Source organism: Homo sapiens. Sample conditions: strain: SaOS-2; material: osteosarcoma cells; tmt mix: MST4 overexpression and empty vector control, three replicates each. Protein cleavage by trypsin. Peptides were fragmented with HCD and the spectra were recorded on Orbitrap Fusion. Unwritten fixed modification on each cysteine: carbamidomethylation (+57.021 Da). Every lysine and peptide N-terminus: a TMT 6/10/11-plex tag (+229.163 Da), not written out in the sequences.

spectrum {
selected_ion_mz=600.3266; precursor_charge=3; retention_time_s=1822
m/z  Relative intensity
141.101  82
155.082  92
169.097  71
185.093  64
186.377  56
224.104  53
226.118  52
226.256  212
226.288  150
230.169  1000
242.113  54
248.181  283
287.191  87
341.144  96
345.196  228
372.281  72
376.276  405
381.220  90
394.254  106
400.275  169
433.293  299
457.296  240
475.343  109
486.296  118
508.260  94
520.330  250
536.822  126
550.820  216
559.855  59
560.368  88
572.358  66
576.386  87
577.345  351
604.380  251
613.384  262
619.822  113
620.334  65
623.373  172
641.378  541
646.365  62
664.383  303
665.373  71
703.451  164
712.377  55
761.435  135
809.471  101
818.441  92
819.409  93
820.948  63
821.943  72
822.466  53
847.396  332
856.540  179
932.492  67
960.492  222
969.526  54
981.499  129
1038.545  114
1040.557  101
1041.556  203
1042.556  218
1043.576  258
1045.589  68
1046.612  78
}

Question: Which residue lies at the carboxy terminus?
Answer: Residue: lysine (K).

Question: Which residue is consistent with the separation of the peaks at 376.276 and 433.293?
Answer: Subtraction gives 57.017, which matches the residue mass of glycine (G) (57.021).

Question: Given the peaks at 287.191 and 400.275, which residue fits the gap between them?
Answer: The spacing of 113.084 matches leucine or isoleucine (L/I), whose residue mass is 113.084.

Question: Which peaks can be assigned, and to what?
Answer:
mz,ion
376.28,y1+ +K
433.29,y2+ +G
520.33,y3+ +S
577.35,y4+ +G
664.38,y5+ +S
761.44,y6+ +P
381.22,y6++
287.19,b1+ +G
400.28,b2+ +L
457.30,b3+ +G
641.38,b5+ +PS
809.47,b7+ +PA
1038.55,b10+ +GDG
646.37,y5-H2O+
623.37,b5-H2O+
372.28,a2+
613.38,a5+
224.10,int GPS-H2O
226.12,int PAG
242.11,int GPS
341.14,int PAGD
230.17,cleaved tag

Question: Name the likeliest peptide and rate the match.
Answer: GLGPSPAGDGPSGSGK
Match probability: 0.99

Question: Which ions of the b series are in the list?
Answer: b1, b2, b3, b5, b7 and b10.

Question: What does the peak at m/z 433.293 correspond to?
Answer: Peak at m/z 433.293, assigned y2+: the last 2 residues (GK), charge 1+.